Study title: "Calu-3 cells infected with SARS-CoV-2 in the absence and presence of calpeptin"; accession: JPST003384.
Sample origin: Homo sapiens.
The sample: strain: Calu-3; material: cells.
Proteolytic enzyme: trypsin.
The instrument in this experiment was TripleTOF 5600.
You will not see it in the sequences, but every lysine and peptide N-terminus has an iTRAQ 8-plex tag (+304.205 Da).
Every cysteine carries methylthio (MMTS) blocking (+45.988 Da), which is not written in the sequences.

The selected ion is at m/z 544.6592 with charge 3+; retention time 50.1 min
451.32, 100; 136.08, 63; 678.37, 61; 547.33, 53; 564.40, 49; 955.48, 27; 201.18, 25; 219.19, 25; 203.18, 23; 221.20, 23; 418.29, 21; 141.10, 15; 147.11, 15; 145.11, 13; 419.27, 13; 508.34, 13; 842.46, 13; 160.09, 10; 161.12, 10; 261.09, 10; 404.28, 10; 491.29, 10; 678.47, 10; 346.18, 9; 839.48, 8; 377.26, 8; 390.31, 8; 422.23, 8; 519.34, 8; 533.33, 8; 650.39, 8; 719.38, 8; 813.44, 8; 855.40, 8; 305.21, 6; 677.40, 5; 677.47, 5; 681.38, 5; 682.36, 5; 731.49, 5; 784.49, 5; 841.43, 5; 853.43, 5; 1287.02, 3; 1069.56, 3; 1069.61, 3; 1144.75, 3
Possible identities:
  LEMYNILK (0.99)
Monoisotopic mass: 1630.9578 Da
Intensity explained: 55%
Bonds covered: 7 of 7
Species: Homo sapiens
Observed mass: 1630.956 Da
Residues whose order the peaks leave open: none
Labelled peaks:
| m/z | ion |
|---|---|
| 451.32 | y1 |
| 136.08 | imm. Y |
| 678.37 | b3 |
| 547.33 | b2 |
| 564.40 | y2 |
| 955.48 | b5 |
| 418.29 | b1 |
| 519.34 | a2 |
| 650.39 | a3 |
| 813.44 | a4 |
| 305.21 | whole tag |
| 677.47 | y3 |
| 841.43 | b4 |